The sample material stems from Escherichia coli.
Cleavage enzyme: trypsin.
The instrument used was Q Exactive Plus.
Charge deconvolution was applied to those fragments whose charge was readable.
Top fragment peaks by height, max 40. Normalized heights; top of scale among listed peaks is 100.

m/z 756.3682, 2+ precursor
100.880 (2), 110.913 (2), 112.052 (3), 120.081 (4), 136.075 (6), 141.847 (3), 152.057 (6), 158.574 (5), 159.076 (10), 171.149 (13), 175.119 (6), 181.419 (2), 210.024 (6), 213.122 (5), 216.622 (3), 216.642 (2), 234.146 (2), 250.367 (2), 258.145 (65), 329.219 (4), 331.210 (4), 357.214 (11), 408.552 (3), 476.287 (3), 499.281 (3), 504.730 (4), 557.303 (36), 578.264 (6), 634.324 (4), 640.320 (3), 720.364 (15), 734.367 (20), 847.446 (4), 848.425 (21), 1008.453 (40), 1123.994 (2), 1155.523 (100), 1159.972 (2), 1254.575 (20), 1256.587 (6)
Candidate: TGVVFC[+57.0215]QYPEGVR (confidence 0.99)
Modifications: carbamidomethylation on C6; Molecular formula: C67H102N18O20S; Cleavages seen: 9 of 12; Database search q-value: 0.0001; Protein's organism: Escherichia coli; Order taken from the database: T1-G2, P9-E10, G11-V12
Assignments: 175.119 y1; 331.210 y3; 557.303 y5; 720.364 y6; 848.425 y7; 1008.453 y8; 504.730 y8^2+; 1155.523 y9; 578.264 y9^2+; 1254.575 y10; 159.076 b2; 258.145 b3; 357.214 b4; 329.219 a4; 120.081 immonium F; 136.075 immonium Y